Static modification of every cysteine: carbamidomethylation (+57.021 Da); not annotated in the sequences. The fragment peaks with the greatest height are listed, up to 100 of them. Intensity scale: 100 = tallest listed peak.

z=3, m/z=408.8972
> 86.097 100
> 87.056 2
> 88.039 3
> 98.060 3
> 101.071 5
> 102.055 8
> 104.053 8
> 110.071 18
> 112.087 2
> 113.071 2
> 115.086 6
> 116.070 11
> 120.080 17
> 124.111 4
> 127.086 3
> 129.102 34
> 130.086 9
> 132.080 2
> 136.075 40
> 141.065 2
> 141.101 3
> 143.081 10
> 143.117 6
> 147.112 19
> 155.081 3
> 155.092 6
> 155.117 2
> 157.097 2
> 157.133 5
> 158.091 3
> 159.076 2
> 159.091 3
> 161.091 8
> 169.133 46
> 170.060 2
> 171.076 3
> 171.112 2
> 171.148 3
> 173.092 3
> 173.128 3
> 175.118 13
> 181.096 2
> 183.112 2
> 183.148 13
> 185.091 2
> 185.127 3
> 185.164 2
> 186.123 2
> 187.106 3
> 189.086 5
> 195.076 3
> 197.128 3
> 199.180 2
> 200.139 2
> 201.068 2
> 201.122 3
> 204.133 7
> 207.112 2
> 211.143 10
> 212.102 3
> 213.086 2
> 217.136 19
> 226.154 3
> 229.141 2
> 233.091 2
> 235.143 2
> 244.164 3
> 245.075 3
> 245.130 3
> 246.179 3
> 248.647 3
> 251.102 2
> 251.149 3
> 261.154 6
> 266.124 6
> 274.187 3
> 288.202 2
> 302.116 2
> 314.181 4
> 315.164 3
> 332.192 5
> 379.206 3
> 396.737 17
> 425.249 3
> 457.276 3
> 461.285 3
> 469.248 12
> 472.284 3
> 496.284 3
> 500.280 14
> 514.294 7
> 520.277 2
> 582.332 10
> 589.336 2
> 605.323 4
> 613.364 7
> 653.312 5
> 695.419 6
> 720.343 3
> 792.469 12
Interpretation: LMSTPLIHQGK, probability 0.99
Formula: C54H93N15O15S | Backbone bonds with an ion: 8 of 10 | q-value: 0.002 | From protein: NAD(P)-binding domain-containing protein (PTTT1_LOCUS31397, A0A8J9SAC1) | Protein positions: 189-199 | Specificity: one end was not made by the enzyme | Residues whose order the peaks leave open: L1-M2, S3-T4
Identified fragments: 86.097 immonium L/I | 101.071 immonium Q | 104.053 immonium M | 110.071 immonium H | 129.102 y1-18 | 130.086 y1-17 | 147.112 y1 | 186.123 y2-18 | 187.106 y2-17 | 204.133 y2 | 217.136 a2 | 245.130 b2 | 314.181 y3-18 | 315.164 y3-17 | 332.192 y3 | 379.206 int. IHQ | 396.737 y7^2 | 461.285 int. PLIH | 469.248 y4 | 582.332 y5 | 695.419 y6 | 792.469 y7

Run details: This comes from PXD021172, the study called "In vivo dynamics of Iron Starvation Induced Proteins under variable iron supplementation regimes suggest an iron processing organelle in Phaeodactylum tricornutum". The origin of the sample is Phaeodactylum tricornutum. Proteins were cut into peptides with trypsin. Run on Q Exactive Plus.